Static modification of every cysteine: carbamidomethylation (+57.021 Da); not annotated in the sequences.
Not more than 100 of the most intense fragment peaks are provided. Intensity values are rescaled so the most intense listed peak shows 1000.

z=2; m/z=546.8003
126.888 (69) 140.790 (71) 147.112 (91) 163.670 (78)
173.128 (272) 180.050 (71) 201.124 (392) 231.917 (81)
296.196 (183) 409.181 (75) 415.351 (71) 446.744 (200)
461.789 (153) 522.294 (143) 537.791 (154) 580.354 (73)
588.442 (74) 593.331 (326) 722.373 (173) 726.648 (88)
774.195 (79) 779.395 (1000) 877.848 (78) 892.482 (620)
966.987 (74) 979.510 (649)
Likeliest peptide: LSLGEAFK[+100.0160]K - 0.75 or LSLGEAFKK[+100.0160] - 0.25
Positional isomers that this scan does not fully resolve.
Taxon: Saccharomyces cerevisiae
Matched peaks for the leading candidate: 147.112 [y1+], 173.128 [a2+], 201.124 [b2+], 296.196 [b3-H2O+], 446.744 [y7++], 522.294 [y3+], 593.331 [y4+], 722.373 [y5+], 779.395 [y6+], 892.482 [y7+], 979.510 [y8+]

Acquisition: Sample origin: Saccharomyces cerevisiae. Conditions of this sample: material: mitochondria (mitoplasts); genotype: wild type; extract: anti-succinyllysine enrichment. Cleaved with trypsin. Peptides were fragmented with HCD and the spectra were recorded on LTQ Orbitrap Elite.